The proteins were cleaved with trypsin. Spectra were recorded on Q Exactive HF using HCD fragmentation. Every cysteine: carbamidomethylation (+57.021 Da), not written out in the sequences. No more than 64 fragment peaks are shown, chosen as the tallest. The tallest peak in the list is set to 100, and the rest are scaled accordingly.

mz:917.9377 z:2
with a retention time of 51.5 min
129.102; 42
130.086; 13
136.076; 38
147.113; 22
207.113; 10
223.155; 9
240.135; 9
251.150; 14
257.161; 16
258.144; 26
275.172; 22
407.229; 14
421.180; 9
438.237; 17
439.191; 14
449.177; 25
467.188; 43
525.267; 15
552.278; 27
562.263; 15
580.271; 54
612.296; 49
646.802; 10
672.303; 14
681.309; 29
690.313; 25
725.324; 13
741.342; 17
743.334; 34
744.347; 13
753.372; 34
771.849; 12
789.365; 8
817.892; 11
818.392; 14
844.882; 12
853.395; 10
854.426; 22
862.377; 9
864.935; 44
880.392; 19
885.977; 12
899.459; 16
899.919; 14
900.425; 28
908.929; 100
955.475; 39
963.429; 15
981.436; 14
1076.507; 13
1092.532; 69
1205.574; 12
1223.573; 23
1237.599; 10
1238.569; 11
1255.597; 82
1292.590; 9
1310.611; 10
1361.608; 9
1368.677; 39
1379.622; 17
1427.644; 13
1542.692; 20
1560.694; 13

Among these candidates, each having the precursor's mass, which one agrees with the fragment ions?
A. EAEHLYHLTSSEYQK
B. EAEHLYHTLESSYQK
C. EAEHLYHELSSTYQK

Answer: B (EAEHLYHTLESSYQK). b and y ions matched in the spectrum: 16 for A, 22 for B and 15 for C.

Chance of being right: 0.99
What each peak is:
* 129.102 = y1-H2O
* 130.086 = y1-NH3
* 136.076 = immonium Y
* 147.113 = y1
* 223.155 = internal-HL-CO
* 251.150 = internal-HL
* 257.161 = y2-H2O
* 258.144 = y2-NH3
* 275.172 = y2
* 438.237 = y3
* 439.191 = a4
* 449.177 = b4-H2O
* 467.188 = b4
* 525.267 = y4
* 552.278 = a5
* 562.263 = b5-H2O
* 580.271 = b5
* 612.296 = y5
* 646.802 = b11-H2O^2+
* 690.313 = b12-H2O^2+
* 725.324 = b6-H2O
* 741.342 = y6
* 743.334 = b6
* 753.372 = y12^2+
* 771.849 = b13-H2O^2+
* 817.892 = y13^2+
* 818.392 = y13^2+ 13C
* 844.882 = b14^2+
* 854.426 = y7
* 862.377 = b7-H2O
* 880.392 = b7
* 908.929 = precursor-H2O^2+
* 955.475 = y8
* 963.429 = b8-H2O
* 981.436 = b8
* 1076.507 = b9-H2O
* 1092.532 = y9
* 1223.573 = b10
* 1238.569 = y10-NH3
* 1255.597 = y10
* 1292.590 = b11-H2O
* 1310.611 = b11
* 1368.677 = y11
* 1379.622 = b12-H2O
* 1542.692 = b13-H2O
* 1560.694 = b13